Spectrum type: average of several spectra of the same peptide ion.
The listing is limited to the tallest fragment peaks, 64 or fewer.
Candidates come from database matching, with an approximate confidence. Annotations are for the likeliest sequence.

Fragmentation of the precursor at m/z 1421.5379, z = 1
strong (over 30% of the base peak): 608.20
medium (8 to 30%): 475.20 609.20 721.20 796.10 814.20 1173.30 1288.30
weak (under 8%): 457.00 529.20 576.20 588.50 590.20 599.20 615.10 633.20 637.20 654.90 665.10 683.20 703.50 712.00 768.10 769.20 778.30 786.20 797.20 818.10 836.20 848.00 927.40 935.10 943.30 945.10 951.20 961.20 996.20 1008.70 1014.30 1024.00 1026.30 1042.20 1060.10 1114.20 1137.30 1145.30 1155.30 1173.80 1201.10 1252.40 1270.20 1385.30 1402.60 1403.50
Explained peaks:
mz,ion
608.20,y5
721.20,y6 +I
836.20,y7 +D
951.20,y8 +D
814.20,b7
1173.30,b10 +PDF
1288.30,b11 +D
683.20,b6-H2O
796.10,b7-H2O
1155.30,b10-H2O
609.20,y5 isotope
797.20,b7-H2O isotope
Candidate: GYSYDDIPDFDD
Assignment confidence: 0.99
Cleavages seen: 6 of 11
Protein match: Transmembrane protein 230 (Tmem230, Q5BJP5)
Protein positions: 109-120
Order not shown by the fragments: G1-Y4, P8-F10

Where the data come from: Source species: Rattus norvegicus. Fragmentation | CID. Expect fragment mass errors of up to 0.5 m/z.